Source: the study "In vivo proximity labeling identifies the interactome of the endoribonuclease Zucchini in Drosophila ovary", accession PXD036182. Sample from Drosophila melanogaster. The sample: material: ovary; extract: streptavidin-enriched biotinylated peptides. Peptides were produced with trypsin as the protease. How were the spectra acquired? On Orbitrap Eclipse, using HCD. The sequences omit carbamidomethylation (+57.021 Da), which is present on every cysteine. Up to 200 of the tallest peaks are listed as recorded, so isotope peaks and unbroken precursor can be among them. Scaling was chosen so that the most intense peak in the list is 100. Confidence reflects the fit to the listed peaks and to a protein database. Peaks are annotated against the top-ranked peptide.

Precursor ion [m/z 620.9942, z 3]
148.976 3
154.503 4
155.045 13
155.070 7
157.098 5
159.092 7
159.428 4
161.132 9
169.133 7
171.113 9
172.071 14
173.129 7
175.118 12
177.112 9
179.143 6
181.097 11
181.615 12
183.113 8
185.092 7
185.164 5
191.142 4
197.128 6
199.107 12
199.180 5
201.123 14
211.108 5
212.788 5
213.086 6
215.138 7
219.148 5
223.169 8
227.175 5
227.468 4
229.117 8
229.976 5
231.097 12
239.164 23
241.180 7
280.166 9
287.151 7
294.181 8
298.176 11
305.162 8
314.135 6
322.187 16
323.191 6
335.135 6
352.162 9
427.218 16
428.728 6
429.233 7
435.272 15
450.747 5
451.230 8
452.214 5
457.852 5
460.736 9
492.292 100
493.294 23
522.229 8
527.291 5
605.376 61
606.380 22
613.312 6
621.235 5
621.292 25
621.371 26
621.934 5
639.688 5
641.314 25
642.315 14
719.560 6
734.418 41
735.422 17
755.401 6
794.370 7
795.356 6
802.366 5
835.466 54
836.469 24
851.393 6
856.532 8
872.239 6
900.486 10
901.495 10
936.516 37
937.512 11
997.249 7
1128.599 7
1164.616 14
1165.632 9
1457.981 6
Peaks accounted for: 175.118 = y1 | 322.187 = y2 | 435.272 = y3 | 492.292 = y4 | 605.376 = y5 | 734.418 = y6 | 835.466 = y7 | 936.516 = y8 | 1164.616 = y10 | 172.071 = b2 | 305.162 = y2-NH3 | 155.045 = b2-NH3 | 352.162 = b4-H2O | 451.230 = b5-H2O | 452.214 = b5-NH3 | 794.370 = b8-H2O | 795.356 = b8-NH3 | 171.113 = int LG | 173.129 = int TV-CO | 181.097 = int PT-H2O | 183.113 = int TV-H2O | 197.128 = int LT-H2O | 199.107 = int PT | 201.123 = int TV | 211.108 = int VE-H2O | 213.086 = int TE-H2O | 215.138 = int LT | 229.117 = int VE | 231.097 = int TE | 280.166 = int PTV-H2O | 298.176 = int PTV | 427.218 = int PTVE | 429.233 = int TVEV | 641.314 = int PTVEVD | 323.191 = y2 M+1 | 493.294 = y4 M+1 | 606.380 = y5 M+1 | 642.315 = int PTVEVD M+1 | 735.422 = y6 M+1 | 836.469 = y7 M+1 | 937.512 = y8 M+1
Proposed sequence: GNPTVEVDLTTELGLFR, probability 99%
Mods: none
Theoretical neutral mass: 1859.9629 Da
Cleavages seen: 10 of 16
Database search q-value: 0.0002
From protein: Enolase (Eno, P15007)
Stretches of unproven order: G1-N2, P3-V7, D8-L9